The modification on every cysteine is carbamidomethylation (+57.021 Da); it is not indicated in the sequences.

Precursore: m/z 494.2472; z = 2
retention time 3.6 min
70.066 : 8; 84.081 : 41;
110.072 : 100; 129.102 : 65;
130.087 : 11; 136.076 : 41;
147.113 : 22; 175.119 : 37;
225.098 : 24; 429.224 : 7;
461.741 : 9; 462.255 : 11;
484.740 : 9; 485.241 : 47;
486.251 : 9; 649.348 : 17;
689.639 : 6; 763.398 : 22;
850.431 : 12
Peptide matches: {"HSNHSLHR": "99%"}
PTMs: none; Molecular formula: C40H62N18O12; Calculated mass: 986.4795 Da; Precursor mass error: +0.4 ppm; Bond coverage: 4 of 7; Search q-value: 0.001; Measured neutral mass: 986.480 Da; Order not fixed by the main ion series: H4-H7
Peak annotations:
y1 175.119
y5 649.348
y6 763.398
y7 850.431
b2 225.098
precursor-H2O++ 485.241
imm(H) 110.072

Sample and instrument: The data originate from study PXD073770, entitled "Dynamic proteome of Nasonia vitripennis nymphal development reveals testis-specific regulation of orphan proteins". Source species: Nasonia vitripennis. The peptides come from proteins digested with trypsin. Which instrument? Q Exactive HF.